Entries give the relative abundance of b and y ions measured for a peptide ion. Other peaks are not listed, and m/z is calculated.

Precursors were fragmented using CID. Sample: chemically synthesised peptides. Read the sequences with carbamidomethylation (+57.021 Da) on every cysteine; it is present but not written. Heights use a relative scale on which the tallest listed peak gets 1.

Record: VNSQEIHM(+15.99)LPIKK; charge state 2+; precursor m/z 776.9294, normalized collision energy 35
275.208/0.020 <y(2)>
485.345/0.130 <y(4)>
558.252/0.020 <b(5)>
583.287/0.020 <b(10)++>
598.429/0.050 <y(5)>
626.858/0.010 <y(10)++>
639.829/0.030 <b(11)++>
670.374/0.110 <y(11)++>
671.336/0.020 <b(6)>
703.877/0.020 <b(12)++>
727.395/0.070 <y(12)++>
745.464/1.000 <y(6)>
808.395/0.050 <b(7)>
882.523/0.120 <y(7)>
955.430/0.040 <b(8)>
995.607/0.060 <y(8)>
1068.514/0.180 <b(9)>
1124.650/0.040 <y(9)>
1278.651/0.100 <b(11)>
1406.746/0.020 <b(12)>

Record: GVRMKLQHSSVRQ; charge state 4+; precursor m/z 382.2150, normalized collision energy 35
147.076/0.125 <y(1)>
157.097/0.042 <b(2)>
286.671/0.083 <b(5)++>
288.659/0.167 <y(5)++>
303.178/0.208 <y(2)>
313.198/0.292 <b(3)>
317.517/0.583 <b(8)+++>
318.842/0.125 <y(8)+++>
343.213/0.125 <b(6)++>
346.527/0.417 <b(9)+++>
357.188/0.042 <y(6)++>
361.540/0.083 <y(9)+++>
375.538/0.083 <b(10)+++>
402.246/0.333 <y(3)>
444.239/0.083 <b(4)>
457.254/0.125 <y(11)+++>
460.594/0.708 <b(12)+++>
475.771/1.000 <b(8)++>
477.759/0.208 <y(8)++>
489.278/0.333 <y(4)>
490.277/0.125 <y(12)+++>
541.807/0.083 <y(9)++>
572.334/0.125 <b(5)>
576.310/0.167 <y(5)>

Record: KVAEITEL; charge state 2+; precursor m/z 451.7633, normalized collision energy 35
132.102/0.090 <y(1)>
228.171/0.020 <b(2)>
261.145/0.120 <y(2)>
299.208/0.080 <b(3)>
321.695/0.030 <b(6)++>
362.192/0.540 <y(3)>
386.216/0.110 <b(7)++>
428.250/0.300 <b(4)>
475.276/0.240 <y(4)>
541.334/0.800 <b(5)>
604.319/0.100 <y(5)>
642.382/0.380 <b(6)>
675.356/0.050 <y(6)>
771.425/1.000 <b(7)>

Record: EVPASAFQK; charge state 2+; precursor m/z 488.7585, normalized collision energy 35
147.113/0.020 <y(1)>
229.118/0.080 <b(2)>
275.171/0.010 <y(2)>
326.171/0.070 <b(3)>
374.703/1.000 <y(7)++>
422.240/0.020 <y(3)>
424.237/0.010 <y(8)++>
493.277/0.010 <y(4)>
580.309/0.030 <y(5)>
651.346/0.040 <y(6)>
748.399/0.240 <y(7)>
830.404/0.030 <b(8)>